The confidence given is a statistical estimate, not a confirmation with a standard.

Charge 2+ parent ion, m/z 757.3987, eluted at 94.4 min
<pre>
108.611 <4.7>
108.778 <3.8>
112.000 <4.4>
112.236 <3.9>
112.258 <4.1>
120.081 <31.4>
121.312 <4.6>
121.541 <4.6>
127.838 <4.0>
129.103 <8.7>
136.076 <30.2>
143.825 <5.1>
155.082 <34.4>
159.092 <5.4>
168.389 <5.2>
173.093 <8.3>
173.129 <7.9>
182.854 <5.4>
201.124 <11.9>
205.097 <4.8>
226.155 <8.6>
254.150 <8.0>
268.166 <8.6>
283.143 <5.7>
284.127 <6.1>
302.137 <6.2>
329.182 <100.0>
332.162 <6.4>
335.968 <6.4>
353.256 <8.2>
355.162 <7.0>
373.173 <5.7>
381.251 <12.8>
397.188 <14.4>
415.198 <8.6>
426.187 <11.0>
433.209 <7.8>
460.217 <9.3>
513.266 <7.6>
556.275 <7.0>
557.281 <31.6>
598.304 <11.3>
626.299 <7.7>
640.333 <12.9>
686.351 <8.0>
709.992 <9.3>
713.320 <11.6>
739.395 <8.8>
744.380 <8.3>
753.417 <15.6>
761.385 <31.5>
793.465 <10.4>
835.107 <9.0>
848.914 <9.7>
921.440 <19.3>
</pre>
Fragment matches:
329.18  y4+
761.39  y8+
173.09  b2+
302.14  b3+
373.17  b4+
640.33  b7+
753.42  b8+
155.08  b2-H2O+
284.13  b3-H2O+
355.16  b4-H2O+
254.15  internal PGV
268.17  internal PGL
332.16  internal PSF
381.25  internal PGLI
433.21  internal PSFT
120.08  immonium F
Proposed peptide: ATEAPGLIPSFTPGVG, 90%
Elemental formula: C69H108N16O22
Monoisotopic mass: 1512.7824 Da
Precursor error: +0.3 ppm
Cleavages seen: 6 of 15
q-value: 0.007
Protein match: Ubiquilin-2 (UBQLN2, Q9UHD9)
Position in protein: 466-481
Protein's organism: Homo sapiens

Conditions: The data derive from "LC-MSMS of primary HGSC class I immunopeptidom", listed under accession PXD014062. The sample was obtained from Homo sapiens. Survey of the MHC class I immunopeptidome of primary high-grade serous ovarian cancer tumors to find tumor-specific antigens, including those from non-exonic and aberrantly expressed sequences. Each tumor was analysed separately, with some tumors injected twice; there are no treatment or control groups. The sample: material: ovarian tumor tissue; clinical group: high-grade serous ovarian carcinoma; extract: MHC class I immunoprecipitated peptides (W6/32). The analysis was done without digesting the sample with a protease. Acquired on Q Exactive HF.